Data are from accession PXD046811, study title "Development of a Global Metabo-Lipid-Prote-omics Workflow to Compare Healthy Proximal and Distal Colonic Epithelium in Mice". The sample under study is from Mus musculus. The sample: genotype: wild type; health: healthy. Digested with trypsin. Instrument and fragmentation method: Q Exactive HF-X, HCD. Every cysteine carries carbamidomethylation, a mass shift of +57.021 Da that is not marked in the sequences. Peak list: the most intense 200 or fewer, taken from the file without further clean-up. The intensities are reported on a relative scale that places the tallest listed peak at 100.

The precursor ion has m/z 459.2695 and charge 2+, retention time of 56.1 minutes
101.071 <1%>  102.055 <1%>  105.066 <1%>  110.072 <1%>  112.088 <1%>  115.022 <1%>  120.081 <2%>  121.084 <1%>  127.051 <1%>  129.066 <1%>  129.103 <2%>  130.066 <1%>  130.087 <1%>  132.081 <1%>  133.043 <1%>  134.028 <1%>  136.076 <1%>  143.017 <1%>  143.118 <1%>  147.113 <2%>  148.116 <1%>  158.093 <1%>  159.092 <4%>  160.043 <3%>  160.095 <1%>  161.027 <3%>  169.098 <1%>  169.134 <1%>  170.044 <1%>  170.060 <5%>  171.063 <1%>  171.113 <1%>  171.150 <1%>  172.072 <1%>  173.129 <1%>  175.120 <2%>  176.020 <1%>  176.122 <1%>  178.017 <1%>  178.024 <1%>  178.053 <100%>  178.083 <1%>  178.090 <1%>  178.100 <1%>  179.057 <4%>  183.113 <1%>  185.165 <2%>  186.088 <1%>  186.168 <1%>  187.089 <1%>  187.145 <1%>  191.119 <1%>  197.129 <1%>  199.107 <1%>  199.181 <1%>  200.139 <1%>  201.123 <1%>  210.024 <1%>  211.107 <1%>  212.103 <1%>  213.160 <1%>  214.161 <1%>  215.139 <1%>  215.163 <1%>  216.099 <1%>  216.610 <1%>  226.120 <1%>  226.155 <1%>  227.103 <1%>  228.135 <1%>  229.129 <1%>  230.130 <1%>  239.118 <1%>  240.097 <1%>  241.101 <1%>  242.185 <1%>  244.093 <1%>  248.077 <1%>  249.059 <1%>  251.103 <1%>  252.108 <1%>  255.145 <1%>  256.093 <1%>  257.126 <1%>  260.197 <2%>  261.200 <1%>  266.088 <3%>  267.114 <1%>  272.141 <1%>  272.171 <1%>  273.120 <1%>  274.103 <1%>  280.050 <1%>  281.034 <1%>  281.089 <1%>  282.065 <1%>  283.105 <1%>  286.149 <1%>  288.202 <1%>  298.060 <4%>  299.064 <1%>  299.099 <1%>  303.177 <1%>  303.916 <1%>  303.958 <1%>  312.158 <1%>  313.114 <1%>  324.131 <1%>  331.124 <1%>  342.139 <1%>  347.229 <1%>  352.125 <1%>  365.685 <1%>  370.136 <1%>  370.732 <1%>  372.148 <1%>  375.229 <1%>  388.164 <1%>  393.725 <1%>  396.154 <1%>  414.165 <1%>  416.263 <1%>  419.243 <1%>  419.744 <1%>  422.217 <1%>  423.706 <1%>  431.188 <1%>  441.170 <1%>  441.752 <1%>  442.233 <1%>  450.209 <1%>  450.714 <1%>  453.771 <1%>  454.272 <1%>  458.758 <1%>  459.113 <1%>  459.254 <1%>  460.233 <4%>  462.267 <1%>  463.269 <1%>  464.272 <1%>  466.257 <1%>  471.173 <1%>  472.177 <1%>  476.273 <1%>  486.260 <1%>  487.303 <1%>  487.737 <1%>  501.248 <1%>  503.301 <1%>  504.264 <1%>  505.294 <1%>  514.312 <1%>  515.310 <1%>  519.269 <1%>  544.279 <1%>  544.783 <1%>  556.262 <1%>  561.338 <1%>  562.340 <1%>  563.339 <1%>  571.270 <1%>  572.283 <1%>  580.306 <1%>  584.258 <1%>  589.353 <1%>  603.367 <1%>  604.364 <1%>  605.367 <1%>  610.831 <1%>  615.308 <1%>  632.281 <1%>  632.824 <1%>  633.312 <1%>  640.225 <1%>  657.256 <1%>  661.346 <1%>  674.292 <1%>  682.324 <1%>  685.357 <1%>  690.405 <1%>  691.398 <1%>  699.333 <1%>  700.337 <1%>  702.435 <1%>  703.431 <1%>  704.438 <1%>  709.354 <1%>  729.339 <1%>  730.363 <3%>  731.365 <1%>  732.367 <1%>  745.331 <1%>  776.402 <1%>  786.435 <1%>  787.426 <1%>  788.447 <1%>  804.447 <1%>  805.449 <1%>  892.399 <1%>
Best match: INTIESLK (prob. 0.80); LNTLESLK (prob. 0.10)
Labelled peaks (top candidate): 147.11: y1 | 260.20: y2 | 347.23: y3 | 476.27: y4 | 589.35: y5 | 690.41: y6 | 804.45: y7 | 228.14: b2 | 129.10: y1-H2O | 130.09: y1-NH3 | 242.19: y2-H2O | 786.44: y7-H2O | 787.43: y7-NH3 | 393.73: y7-H2O^2+ | 211.11: b2-NH3 | 312.16: b3-NH3 | 200.14: a2 | 102.06: imm(E) | 148.12: y1 isotope | 261.20: y2 isotope | 805.45: y7 isotope
Probably co-isolated: GAPKEESIVSSLR [z=3] - 129.07: b2 | 175.12: y1 | 226.12: b3 | 288.20: y2 | 462.27: y4 | 561.34: y5 | 699.33: b7